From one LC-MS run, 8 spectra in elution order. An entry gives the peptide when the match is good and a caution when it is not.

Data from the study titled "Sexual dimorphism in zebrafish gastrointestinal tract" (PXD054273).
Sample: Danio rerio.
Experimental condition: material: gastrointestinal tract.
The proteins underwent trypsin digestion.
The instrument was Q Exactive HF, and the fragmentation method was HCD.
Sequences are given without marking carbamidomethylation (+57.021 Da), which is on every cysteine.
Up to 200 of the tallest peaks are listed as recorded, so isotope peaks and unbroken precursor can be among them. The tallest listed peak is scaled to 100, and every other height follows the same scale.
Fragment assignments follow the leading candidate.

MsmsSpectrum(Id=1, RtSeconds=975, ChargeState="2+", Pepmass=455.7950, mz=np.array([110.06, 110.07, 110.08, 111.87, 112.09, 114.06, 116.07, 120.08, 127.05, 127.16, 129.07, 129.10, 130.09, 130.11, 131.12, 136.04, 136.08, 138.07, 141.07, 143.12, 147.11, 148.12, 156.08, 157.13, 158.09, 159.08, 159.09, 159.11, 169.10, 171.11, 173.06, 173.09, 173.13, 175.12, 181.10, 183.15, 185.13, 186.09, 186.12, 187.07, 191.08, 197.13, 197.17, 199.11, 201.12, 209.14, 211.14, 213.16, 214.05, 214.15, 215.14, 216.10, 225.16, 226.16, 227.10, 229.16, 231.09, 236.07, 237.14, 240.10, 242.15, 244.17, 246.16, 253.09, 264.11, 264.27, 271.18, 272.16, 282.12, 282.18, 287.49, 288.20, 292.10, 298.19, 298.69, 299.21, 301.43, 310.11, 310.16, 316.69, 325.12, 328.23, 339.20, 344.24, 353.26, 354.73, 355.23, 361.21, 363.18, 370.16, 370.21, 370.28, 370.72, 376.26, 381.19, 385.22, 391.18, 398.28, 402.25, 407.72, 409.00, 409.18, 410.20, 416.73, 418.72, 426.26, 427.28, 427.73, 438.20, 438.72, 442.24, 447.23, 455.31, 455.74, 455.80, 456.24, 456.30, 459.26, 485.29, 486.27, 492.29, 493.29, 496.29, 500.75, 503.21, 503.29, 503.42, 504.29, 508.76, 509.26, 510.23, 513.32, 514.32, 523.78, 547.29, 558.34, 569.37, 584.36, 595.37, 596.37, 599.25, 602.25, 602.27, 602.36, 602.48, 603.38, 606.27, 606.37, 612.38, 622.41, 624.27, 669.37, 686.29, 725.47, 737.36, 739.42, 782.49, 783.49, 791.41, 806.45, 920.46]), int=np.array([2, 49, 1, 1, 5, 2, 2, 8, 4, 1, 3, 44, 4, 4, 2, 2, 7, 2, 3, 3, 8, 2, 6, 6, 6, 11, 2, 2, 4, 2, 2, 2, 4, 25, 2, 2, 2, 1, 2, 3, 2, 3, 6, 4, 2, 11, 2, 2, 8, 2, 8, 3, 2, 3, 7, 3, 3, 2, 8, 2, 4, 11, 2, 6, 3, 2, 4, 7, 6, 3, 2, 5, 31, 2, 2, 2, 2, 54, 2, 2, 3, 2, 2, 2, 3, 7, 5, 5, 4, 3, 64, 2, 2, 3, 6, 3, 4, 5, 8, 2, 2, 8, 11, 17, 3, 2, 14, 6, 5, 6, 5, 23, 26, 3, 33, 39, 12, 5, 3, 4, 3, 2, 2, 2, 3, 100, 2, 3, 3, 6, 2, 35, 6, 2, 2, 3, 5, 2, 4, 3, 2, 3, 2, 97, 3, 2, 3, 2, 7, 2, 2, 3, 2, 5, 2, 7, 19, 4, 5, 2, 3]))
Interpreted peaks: [(175.12, "y1 +R"), (288.20, "y2 +I"), (513.32, "y5 +PAG"), (612.38, "y6 +V"), (725.47, "y7 +L"), (782.49, "y8 +G"), (186.12, "b2 +KG"), (299.21, "b3 +L"), (398.28, "b4 +V"), (158.09, "y1-NH3"), (271.18, "y2-NH3"), (496.29, "y5-NH3"), (169.10, "b2-NH3"), (282.18, "b3-NH3"), (112.09, "R-NH3 immonium"), (514.32, "y5 iso1"), (783.49, "y8 iso1")]
Peptide call: KGLVPAGIR [90%]

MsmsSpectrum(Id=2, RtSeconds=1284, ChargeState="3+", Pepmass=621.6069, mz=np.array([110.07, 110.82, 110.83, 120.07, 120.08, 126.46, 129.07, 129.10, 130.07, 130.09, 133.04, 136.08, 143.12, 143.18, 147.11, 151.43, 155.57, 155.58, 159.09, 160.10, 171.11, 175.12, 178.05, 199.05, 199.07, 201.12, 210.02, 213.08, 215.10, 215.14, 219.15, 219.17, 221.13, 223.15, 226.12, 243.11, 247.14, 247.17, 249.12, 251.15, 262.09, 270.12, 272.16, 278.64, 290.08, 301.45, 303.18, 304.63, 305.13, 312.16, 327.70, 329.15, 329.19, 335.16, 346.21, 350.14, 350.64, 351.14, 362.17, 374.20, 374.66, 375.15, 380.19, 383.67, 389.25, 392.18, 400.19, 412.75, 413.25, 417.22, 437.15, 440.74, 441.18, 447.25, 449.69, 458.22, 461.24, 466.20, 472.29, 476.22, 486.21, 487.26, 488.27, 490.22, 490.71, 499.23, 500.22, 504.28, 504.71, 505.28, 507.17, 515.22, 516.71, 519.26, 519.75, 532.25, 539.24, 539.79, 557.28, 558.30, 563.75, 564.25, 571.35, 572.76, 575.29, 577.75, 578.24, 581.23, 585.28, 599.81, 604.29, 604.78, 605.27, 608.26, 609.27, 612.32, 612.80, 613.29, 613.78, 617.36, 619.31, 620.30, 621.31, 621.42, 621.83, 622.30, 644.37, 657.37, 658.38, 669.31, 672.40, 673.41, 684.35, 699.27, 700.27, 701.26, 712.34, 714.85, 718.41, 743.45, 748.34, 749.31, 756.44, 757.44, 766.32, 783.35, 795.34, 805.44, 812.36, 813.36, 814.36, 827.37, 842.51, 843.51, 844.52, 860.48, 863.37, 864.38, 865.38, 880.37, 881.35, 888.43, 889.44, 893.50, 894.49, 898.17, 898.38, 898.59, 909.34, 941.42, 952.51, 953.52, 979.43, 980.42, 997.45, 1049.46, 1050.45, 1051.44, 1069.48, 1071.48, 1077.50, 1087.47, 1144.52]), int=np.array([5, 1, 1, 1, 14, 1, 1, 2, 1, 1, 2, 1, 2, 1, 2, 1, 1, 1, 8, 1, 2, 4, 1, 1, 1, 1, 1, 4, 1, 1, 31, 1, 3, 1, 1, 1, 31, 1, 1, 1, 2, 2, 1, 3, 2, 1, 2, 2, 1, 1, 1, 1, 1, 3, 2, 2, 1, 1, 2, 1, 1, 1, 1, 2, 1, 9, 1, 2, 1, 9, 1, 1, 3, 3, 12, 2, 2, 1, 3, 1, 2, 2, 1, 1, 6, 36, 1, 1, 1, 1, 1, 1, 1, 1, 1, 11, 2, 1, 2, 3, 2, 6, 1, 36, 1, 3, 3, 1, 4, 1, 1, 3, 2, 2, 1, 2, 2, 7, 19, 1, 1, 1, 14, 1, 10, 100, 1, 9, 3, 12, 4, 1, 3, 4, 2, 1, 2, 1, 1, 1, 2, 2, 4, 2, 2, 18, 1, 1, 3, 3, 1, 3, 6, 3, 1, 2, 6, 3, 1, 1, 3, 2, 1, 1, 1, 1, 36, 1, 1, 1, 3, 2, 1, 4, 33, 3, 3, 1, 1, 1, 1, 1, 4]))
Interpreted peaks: [(147.11, "y1 +K"), (389.25, "y3 +NK"), (504.28, "y4 +D"), (619.31, "y5 +D"), (748.34, "y6 +E"), (863.37, "y7 +D"), (1049.46, "y8 +W"), (251.15, "b2 +HI"), (539.24, "b4 +CQ"), (270.12, "b4++"), (699.27, "b5 +C"), (350.14, "b5++"), (812.36, "b6 +L"), (129.10, "y1-H2O"), (130.09, "y1-NH3"), (487.26, "y4-NH3"), (516.71, "y8-NH3++"), (1144.52, "y9-H2O"), (572.76, "y9-H2O++"), (795.34, "b6-NH3"), (980.42, "b7-H2O"), (490.71, "b7-H2O++"), (223.15, "a2"), (110.07, "H immonium"), (133.04, "C(cam) immonium"), (159.09, "W immonium"), (160.10, "W immonium iso1"), (350.64, "b5++ iso1"), (488.27, "y4-NH3 iso1"), (813.36, "b6 iso1"), (814.36, "b6 iso2"), (1050.45, "y8 iso1")]
Peptide call: HICQCLWDEDDNKK via the M+2 peak [99%]

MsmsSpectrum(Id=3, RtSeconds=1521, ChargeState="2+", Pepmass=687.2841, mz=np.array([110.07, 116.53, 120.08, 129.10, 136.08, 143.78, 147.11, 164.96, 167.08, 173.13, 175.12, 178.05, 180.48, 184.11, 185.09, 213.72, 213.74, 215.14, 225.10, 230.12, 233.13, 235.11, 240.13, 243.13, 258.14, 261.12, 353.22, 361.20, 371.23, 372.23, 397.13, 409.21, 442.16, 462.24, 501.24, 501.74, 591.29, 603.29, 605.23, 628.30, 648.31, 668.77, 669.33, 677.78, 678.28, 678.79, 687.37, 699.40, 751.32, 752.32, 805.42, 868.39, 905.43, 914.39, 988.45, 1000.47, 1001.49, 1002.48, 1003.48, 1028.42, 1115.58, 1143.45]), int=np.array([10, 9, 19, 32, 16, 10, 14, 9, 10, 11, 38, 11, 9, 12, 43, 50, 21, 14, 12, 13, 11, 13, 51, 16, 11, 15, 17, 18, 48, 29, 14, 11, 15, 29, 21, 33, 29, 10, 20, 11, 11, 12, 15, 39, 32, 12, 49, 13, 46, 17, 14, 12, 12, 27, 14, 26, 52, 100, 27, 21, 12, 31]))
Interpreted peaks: [(175.12, "y1 +R"), (361.20, "y2 +W"), (462.24, "y3 +T"), (591.29, "y4 +E"), (751.32, "y5 +C"), (914.39, "y6 +Y"), (1028.42, "y7 +N"), (1143.45, "y8 +D"), (230.12, "b2 +QT"), (442.16, "b4-NH3"), (605.23, "b5-NH3"), (677.78, "prec-H2O++"), (136.08, "Y immonium"), (678.28, "prec-H2O++ iso1"), (752.32, "y5 iso1")]
Peptide call: QTDNYCETWR via the M+1 peak [99%]

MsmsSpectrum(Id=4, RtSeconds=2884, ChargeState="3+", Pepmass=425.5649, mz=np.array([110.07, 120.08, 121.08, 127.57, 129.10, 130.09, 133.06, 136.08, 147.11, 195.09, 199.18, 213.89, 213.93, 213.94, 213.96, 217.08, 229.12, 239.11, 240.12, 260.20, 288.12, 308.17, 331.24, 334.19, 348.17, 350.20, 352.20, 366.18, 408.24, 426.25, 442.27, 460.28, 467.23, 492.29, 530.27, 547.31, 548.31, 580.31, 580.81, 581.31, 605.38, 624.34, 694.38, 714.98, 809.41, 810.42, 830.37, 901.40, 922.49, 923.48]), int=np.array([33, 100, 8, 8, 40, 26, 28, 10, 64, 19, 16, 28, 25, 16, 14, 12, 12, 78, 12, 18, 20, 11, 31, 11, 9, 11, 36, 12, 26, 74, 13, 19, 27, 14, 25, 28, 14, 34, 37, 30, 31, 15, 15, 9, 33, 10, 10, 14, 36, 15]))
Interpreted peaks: [(147.11, "y1 +K"), (260.20, "y2 +L"), (331.24, "y3 +A"), (460.28, "y4 +E"), (547.31, "y5 +S"), (694.38, "y6 +F"), (809.41, "y7 +D"), (922.49, "y8 +I"), (530.27, "y9++ +H"), (580.81, "y10++ +T"), (352.20, "b3 +ITH"), (580.31, "b5 +ID"), (129.10, "y1-H2O"), (130.09, "y1-NH3"), (442.27, "y4-H2O"), (334.19, "b3-H2O"), (217.08, "int. SE"), (229.12, "int. ID"), (239.11, "int. TH"), (288.12, "int. SEA"), (366.18, "int. HID"), (467.23, "int. THID"), (110.07, "H immonium"), (120.08, "F immonium"), (121.08, "F immonium iso1"), (240.12, "int. TH iso1"), (548.31, "y5 iso1"), (581.31, "y10++ iso1")]
Peptide call: ITHIDFSEALK via the M+1 peak [99%]

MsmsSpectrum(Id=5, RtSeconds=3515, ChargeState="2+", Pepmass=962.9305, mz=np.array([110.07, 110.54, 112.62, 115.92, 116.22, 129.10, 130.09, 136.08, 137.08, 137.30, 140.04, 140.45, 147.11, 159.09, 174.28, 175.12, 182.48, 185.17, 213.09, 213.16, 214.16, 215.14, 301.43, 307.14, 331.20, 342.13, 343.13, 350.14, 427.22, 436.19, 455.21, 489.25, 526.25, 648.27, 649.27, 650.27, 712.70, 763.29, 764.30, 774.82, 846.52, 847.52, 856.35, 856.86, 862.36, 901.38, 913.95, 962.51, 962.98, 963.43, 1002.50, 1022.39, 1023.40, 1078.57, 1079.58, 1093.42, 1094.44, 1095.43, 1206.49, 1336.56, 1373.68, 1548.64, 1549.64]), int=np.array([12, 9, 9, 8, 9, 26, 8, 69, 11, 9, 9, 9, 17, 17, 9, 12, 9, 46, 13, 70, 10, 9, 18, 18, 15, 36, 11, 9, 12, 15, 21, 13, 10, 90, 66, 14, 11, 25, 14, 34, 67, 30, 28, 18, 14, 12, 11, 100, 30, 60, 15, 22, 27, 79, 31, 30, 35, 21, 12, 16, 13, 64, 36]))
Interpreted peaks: [(147.11, "y1 +K"), (307.14, "y2 +C"), (436.19, "y3 +E"), (648.27, "y5 +PD"), (763.29, "y6 +D"), (862.36, "y7 +V"), (1022.39, "y8 +C"), (1093.42, "y9 +A"), (213.16, "b2 +VL"), (129.10, "y1-H2O"), (130.09, "y1-NH3"), (185.17, "a2"), (342.13, "int. PDE"), (455.21, "int. PDEI"), (526.25, "int. PDEIA"), (136.08, "Y immonium"), (137.08, "Y immonium iso1"), (214.16, "b2 iso1"), (343.13, "int. PDE iso1"), (649.27, "y5 iso1"), (650.27, "y5 iso2"), (764.30, "y6 iso1"), (1023.40, "y8 iso1")]
Peptide call: VLYPDEIACVDPDECK via the M+2 peak [99%]

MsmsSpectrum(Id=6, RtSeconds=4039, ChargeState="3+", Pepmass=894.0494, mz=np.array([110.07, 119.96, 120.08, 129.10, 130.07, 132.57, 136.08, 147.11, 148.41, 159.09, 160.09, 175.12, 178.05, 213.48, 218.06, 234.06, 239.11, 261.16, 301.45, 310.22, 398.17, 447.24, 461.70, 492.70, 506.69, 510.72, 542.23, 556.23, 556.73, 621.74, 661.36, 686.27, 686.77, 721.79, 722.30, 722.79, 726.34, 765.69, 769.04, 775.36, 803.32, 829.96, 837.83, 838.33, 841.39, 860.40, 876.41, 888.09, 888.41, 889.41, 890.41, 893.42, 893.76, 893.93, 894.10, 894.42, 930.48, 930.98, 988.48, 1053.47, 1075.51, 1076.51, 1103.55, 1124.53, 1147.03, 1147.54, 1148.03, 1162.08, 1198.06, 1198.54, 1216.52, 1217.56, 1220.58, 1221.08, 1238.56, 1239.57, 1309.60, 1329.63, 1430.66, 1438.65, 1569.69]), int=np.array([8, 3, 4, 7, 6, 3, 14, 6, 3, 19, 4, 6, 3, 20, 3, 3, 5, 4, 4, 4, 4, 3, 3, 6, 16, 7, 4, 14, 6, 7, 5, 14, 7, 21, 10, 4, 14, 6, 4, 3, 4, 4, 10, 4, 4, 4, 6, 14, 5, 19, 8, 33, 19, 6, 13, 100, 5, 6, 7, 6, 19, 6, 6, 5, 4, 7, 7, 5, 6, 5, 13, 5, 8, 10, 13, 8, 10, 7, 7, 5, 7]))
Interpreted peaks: [(175.12, "y1 +R"), (726.34, "y6"), (889.41, "y7 +Y"), (988.48, "y8 +V"), (1075.51, "y9 +S"), (1238.56, "y10 +Y"), (1309.60, "y11 +A"), (1438.65, "y12 +E"), (1569.69, "y13 +M"), (398.17, "b7++"), (506.69, "b9++ +GC"), (556.23, "b10++ +V"), (621.74, "b11++ +M"), (686.27, "b12++ +E"), (721.79, "b13++ +A"), (803.32, "b14++ +Y"), (1216.52, "y21-H2O++"), (837.83, "b15-H2O++"), (218.06, "int. GC"), (110.07, "H immonium"), (136.08, "Y immonium"), (556.73, "b10++ iso1"), (686.77, "b12++ iso1"), (722.30, "b13++ iso1"), (838.33, "b15-H2O++ iso1"), (890.41, "y7 iso1"), (1076.51, "y9 iso1"), (1239.57, "y10 iso1")]
Peptide call: M[+15.9949]T[-18.0106]VHCPAGCVMEAYSVYGTETYR [75%]; alternatively MT[-18.0106]VHCP[+15.9949]AGCVMEAYSVYGTETYR [5%]

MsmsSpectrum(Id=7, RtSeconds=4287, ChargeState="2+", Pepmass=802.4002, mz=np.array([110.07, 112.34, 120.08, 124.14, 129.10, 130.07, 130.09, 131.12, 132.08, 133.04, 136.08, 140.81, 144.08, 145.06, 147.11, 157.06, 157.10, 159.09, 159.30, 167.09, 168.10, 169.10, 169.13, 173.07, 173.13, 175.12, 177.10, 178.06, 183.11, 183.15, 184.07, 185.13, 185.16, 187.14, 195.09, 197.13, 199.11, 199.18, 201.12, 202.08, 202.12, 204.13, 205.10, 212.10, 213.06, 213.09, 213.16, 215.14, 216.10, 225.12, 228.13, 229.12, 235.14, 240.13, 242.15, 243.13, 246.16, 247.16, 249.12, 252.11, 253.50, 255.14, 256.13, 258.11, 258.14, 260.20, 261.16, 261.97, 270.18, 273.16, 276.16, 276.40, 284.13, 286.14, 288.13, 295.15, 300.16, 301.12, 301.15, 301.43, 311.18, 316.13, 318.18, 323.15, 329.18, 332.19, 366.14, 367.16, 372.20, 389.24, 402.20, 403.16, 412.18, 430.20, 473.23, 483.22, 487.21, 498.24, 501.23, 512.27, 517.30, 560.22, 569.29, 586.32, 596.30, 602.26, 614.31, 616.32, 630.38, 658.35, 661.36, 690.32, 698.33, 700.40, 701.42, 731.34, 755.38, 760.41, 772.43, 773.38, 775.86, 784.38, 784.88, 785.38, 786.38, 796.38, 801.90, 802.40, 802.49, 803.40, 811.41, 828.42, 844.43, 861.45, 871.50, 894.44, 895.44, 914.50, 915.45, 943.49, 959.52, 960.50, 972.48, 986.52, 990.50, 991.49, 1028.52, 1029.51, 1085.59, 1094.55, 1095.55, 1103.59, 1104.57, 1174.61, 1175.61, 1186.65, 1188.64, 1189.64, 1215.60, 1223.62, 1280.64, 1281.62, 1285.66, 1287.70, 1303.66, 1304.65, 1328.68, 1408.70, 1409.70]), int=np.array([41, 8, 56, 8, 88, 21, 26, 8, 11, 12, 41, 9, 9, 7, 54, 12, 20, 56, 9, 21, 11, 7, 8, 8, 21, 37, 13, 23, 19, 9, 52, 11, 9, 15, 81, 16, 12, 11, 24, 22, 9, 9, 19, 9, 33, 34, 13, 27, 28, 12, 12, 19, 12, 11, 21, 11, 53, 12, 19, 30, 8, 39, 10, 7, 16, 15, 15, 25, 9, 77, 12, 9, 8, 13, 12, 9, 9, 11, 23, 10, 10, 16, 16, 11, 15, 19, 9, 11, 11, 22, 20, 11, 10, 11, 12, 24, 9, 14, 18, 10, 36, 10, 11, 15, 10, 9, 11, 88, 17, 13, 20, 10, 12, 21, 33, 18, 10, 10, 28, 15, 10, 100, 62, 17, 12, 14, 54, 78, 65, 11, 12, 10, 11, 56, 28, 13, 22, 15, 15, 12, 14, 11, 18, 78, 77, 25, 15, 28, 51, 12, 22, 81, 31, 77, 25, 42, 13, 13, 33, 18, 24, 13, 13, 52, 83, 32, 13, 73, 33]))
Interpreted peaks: [(147.11, "y1 +K"), (276.16, "y2 +E"), (389.24, "y3 +L"), (517.30, "y4 +Q"), (630.38, "y5 +L"), (701.42, "y6 +A"), (861.45, "y7 +C"), (990.50, "y8 +E"), (1103.59, "y9 +L"), (1174.61, "y10 +A"), (1303.66, "y11 +E"), (145.06, "b2 +GS"), (202.08, "b3 +G"), (301.15, "b4 +V"), (430.20, "b5 +E"), (501.23, "b6 +A"), (614.31, "b7 +L"), (129.10, "y1-H2O"), (130.09, "y1-NH3"), (258.14, "y2-H2O"), (844.43, "y7-NH3"), (972.48, "y8-H2O"), (1285.66, "y11-H2O"), (184.07, "b3-H2O"), (412.18, "b5-H2O"), (483.22, "b6-H2O"), (596.30, "b7-H2O"), (273.16, "a4"), (402.20, "a5"), (286.14, "int. GVE"), (300.16, "int. VEA"), (403.16, "int. LEC"), (133.04, "C(cam) immonium"), (1175.61, "y10 iso1"), (1304.65, "y11 iso1")]
Peptide call: GSGVEALECALQLEK [99%]

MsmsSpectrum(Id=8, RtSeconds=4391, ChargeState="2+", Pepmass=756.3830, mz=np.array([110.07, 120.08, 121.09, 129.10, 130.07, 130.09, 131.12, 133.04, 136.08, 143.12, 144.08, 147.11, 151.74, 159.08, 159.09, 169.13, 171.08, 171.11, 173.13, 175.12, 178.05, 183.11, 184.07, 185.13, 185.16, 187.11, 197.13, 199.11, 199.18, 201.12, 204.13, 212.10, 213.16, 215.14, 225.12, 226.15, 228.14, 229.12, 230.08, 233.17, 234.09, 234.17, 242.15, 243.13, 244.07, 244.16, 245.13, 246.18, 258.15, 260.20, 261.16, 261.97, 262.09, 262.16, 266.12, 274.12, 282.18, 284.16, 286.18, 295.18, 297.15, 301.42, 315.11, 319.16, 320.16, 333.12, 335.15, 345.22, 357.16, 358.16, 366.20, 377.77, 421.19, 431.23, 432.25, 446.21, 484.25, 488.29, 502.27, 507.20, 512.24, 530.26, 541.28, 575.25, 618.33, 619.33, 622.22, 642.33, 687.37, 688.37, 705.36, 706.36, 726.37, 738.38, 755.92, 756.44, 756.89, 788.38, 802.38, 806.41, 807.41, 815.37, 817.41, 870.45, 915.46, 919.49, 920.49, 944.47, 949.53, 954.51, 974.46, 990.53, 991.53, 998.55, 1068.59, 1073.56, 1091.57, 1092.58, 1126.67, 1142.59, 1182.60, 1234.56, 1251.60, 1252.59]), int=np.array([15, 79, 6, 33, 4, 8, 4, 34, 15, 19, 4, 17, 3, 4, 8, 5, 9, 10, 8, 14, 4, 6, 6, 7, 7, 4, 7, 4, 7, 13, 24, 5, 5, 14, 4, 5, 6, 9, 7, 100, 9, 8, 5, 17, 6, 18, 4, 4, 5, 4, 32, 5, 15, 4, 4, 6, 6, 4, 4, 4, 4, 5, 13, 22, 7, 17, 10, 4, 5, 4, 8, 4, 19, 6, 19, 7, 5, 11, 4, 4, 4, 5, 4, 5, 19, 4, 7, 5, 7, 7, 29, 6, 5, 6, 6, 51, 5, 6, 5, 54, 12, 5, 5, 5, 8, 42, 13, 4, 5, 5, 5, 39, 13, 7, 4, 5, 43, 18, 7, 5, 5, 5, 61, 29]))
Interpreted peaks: [(147.11, "y1 +K"), (204.13, "y2 +G"), (319.16, "y3 +D"), (432.25, "y4 +L"), (618.33, "y5 +W"), (705.36, "y6 +S"), (806.41, "y7 +T"), (919.49, "y8 +L"), (990.53, "y9 +A"), (1091.57, "y10 +T"), (1251.60, "y11 +C"), (261.16, "b2 +FI"), (421.19, "b3 +C"), (129.10, "y1-H2O"), (130.09, "y1-NH3"), (187.11, "y2-NH3"), (788.38, "y7-H2O"), (1073.56, "y10-H2O"), (233.17, "a2"), (185.13, "int. AL"), (197.13, "int. LT-H2O"), (201.12, "int. LD-CO"), (215.14, "int. LT"), (229.12, "int. LD"), (234.09, "int. CT-CO"), (244.07, "int. CT-H2O"), (262.09, "int. CT"), (274.12, "int. IC"), (286.18, "int. TAL"), (315.11, "int. CTA-H2O"), (333.12, "int. CTA"), (446.21, "int. ICTA"), (120.08, "F immonium"), (133.04, "C(cam) immonium"), (159.09, "W immonium"), (121.09, "F immonium iso1"), (234.17, "a2 iso1"), (262.16, "b2 iso1"), (619.33, "y5 iso1"), (706.36, "y6 iso1"), (807.41, "y7 iso1"), (920.49, "y8 iso1"), (991.53, "y9 iso1"), (1092.58, "y10 iso1")]
Peptide call: FICTALTSWLDGK [99%]